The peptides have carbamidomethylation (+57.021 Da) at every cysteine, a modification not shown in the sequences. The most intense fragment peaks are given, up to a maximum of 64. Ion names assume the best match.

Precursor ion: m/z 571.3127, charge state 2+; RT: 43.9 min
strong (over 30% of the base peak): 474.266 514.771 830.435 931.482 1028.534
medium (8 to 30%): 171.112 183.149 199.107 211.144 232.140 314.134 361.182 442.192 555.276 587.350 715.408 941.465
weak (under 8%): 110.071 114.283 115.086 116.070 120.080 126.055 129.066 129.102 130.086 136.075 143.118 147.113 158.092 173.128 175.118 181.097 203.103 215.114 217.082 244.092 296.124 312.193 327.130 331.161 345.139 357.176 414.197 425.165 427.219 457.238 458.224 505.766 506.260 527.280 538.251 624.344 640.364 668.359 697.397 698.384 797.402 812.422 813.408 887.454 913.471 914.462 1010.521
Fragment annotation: 175.118: y1 +R, 232.140: y2 +G, 361.182: y3 +E, 474.266: y4 +L, 587.350: y5 +I, 715.408: y6 +Q, 830.435: y7 +D, 931.482: y8 +T, 1028.534: y9 +P, 514.771: y9^2, 211.144: b2 +IP, 312.193: b3 +T, 427.219: b4 +D, 555.276: b5 +Q, 668.359: b6 +I, 158.092: y1-NH3, 215.114: y2-NH3, 457.238: y4-NH3, 697.397: y6-H2O, 698.384: y6-NH3, 812.422: y7-H2O, 813.408: y7-NH3, 913.471: y8-H2O, 914.462: y8-NH3, 1010.521: y9-H2O, 505.766: y9-H2O^2, 506.260: y9-NH3^2, 538.251: b5-NH3, 183.149: a2, 527.280: a5, 640.364: a6, 171.112: internal-PT-CO, 181.097: internal-PT-H2O, 199.107: internal-PT, 217.082: internal-TD, 244.092: internal-DQ, 296.124: internal-PTD-H2O, 314.134: internal-PTD, 327.130: internal-TDQ-H2O, 345.139: internal-TDQ, 357.176: internal-DQI, 442.192: internal-PTDQ, 458.224: internal-TDQI
Proposed sequence: IPTDQILEGR
P(correct): 99%
Monoisotopic mass: 1140.6139 Da | Precursor mass error: -2.7 ppm | Bonds covered: 9 of 9 | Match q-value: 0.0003 | Measured neutral mass: 1140.611 Da

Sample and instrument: The sample: organism: Brassica napus; material: rapeseed protein isolate; extract: alkaline extraction, acid precipitation, soluble at pH 7.2, ultrafiltration 3 kDa. The digestion used trypsin. Fragmentation was carried out by HCD, with Orbitrap Exploris 480 as the instrument.